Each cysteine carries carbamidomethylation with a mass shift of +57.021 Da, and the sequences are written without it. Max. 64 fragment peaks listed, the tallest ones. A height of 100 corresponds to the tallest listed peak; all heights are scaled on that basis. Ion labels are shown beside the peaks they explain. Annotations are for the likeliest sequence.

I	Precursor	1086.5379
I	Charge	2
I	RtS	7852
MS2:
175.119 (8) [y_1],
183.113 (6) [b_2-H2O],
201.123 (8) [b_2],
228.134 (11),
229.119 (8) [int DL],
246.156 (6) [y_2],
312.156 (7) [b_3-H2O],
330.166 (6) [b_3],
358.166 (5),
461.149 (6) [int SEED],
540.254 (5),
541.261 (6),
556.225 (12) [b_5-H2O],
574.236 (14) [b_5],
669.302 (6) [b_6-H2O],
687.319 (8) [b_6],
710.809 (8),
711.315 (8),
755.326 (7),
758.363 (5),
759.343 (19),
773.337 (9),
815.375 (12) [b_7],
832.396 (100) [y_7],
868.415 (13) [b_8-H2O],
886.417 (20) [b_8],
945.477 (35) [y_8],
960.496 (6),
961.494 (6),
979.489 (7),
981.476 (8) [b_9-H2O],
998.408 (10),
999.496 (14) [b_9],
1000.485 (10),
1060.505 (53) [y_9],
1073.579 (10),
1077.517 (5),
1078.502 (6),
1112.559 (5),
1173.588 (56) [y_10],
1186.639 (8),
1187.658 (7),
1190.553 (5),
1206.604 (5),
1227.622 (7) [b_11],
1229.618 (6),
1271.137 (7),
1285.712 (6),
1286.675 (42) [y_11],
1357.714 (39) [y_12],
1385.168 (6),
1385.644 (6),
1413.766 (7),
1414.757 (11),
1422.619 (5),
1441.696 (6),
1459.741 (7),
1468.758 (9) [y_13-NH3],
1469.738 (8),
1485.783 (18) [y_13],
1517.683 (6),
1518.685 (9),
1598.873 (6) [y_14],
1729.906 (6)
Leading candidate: LSEEDLQALIDIPCSELAR
Conf.: firm
Modifications: only the fixed ones; Molecular formula: C92H154N24O34S; Intensity explained: 66%; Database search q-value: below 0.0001; Protein match: DNA fragmentation factor subunit alpha (Dffa, A0A8C2MJP3); Species: Cricetulus griseus

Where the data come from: Origin (species): Cricetulus griseus. The study asks how lowering culture temperature changes the proteome of a monoclonal antibody-producing CHO-K1 cell line. Shake-flask cultures were grown at 37 °C, and after 48 h some flasks were shifted to 31 °C while the others stayed at 37 °C. Cells were sampled for label-free LC-MS/MS proteomics. Sample conditions: strain: CHO-K1 (monoclonal antibody producing); material: cells; medium: SFM-II; treatment: temperature shift to 31 °C. The proteins were cleaved with trypsin. Peptides were fragmented with HCD and the spectra were recorded on Orbitrap Eclipse.